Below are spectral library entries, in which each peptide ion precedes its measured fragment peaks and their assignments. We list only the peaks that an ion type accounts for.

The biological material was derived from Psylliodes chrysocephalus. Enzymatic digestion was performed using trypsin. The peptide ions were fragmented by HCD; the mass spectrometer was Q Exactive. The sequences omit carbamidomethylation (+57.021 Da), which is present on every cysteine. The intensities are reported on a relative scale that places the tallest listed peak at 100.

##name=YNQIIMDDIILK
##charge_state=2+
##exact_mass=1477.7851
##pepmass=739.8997
#ProductMz | rel. int. [%] | ion
129.10 | 17 | y1-H2O+
130.09 | 8 | y1-NH3+
136.08 | 100 | Imm-Y
147.11 | 22 | y1+
214.15 | 10 | int(QI-CO)
242.15 | 9 | int(QI)
243.11 | 19 | int(NQ)
250.12 | 6 | a2+
260.20 | 17 | y2+
261.09 | 14 | b2-NH3+
278.11 | 43 | b2+
356.19 | 7 | int(NQI)
373.28 | 13 | y3+
389.14 | 16 | b3-NH3+
406.17 | 55 | b3+
486.37 | 9 | y4+
502.23 | 6 | b4-NH3+
519.26 | 17 | b4+
592.34 | 10 | y10-H2O++
601.40 | 9 | y5+
847.46 | 43 | y7+
960.54 | 71 | y8+
1073.63 | 27 | y9+
1201.69 | 8 | y10+
Match confidence: near certain

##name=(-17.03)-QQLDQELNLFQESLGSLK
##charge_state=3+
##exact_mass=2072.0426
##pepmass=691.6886
#ProductMz | rel. int. [%] | ion
147.11 | 17 | y1+
200.14 | 13 | int(LN-CO)
201.12 | 14 | int(SL)
212.10 | 20 | a2+
228.13 | 26 | int(LN)
229.12 | 16 | int(LD)
240.10 | 98 | b2+
244.09 | 25 | int(DQ)
258.11 | 24 | int(QE)
260.20 | 17 | y2+
276.13 | 17 | int(FQ)
325.19 | 24 | a3+
347.23 | 11 | y3+
353.18 | 49 | b3+
357.18 | 28 | int(QLD)
373.14 | 25 | int(DQE)
404.25 | 43 | y4+
422.23 | 11 | y8-H2O++
468.21 | 42 | b4+
470.26 | 12 | int(ELNL)
485.23 | 12 | int(QLDQ)
504.77 | 12 | y9++
517.33 | 17 | y5+
596.27 | 17 | b5+
604.37 | 55 | y6+
707.30 | 11 | b6-H2O+
708.28 | 11 | b6-NH3+
725.31 | 58 | b6+
733.41 | 81 | y7+
838.40 | 16 | b7+
843.45 | 13 | y8-H2O+
844.44 | 46 | y8-NH3+
861.47 | 100 | y8+
1008.54 | 78 | y9+
1065.52 | 44 | b9+
1235.66 | 26 | y11+
Match confidence: near certain

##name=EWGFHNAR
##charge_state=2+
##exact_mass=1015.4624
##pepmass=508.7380
#ProductMz | rel. int. [%] | ion
84.05 | 32 | Imm-E-H2O
102.06 | 25 | a1+
110.07 | 41 | Imm-H
120.08 | 45 | Imm-F
175.12 | 39 | y1+
246.16 | 17 | y2+
249.13 | 33 | y4++
288.13 | 45 | a2+
298.12 | 28 | b2-H2O+
322.67 | 20 | y5++
351.18 | 47 | y6++
360.20 | 54 | y3+
435.70 | 24 | y7-NH3++
497.26 | 73 | y4+
499.73 | 100 | prec-H2O++
701.35 | 93 | y6+
Match confidence: near certain

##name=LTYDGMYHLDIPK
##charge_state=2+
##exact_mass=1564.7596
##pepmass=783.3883
#ProductMz | rel. int. [%] | ion
110.07 | 8 | Imm-H
129.10 | 15 | y1-H2O+
130.09 | 4 | y1-NH3+
136.08 | 48 | Imm-Y
147.11 | 14 | y1+
187.14 | 31 | a2+
197.13 | 6 | b2-H2O+
215.14 | 29 | b2+
226.15 | 17 | y2-H2O+
237.12 | 11 | int(TY-CO)
244.17 | 100 | y2+
265.12 | 5 | int(TY)
279.09 | 4 | int(YD)
336.12 | 6 | int(YDG)
357.25 | 15 | y3+
360.19 | 6 | b3-H2O+
366.18 | 6 | int(HLD)
380.14 | 6 | int(TYD)
472.28 | 7 | y4+
479.26 | 8 | int(HLDI)
493.23 | 5 | b4+
529.24 | 5 | int(YHLD)
537.28 | 9 | y9++
585.36 | 9 | y5+
594.79 | 5 | y10++
676.32 | 16 | y11++
722.42 | 11 | y6+
726.85 | 10 | y12++
885.48 | 12 | y7+
981.41 | 5 | b8+
1073.54 | 13 | y9+
1188.57 | 16 | y10+
1209.52 | 23 | b10+
1322.61 | 11 | b11+
1351.64 | 14 | y11+
Match confidence: near certain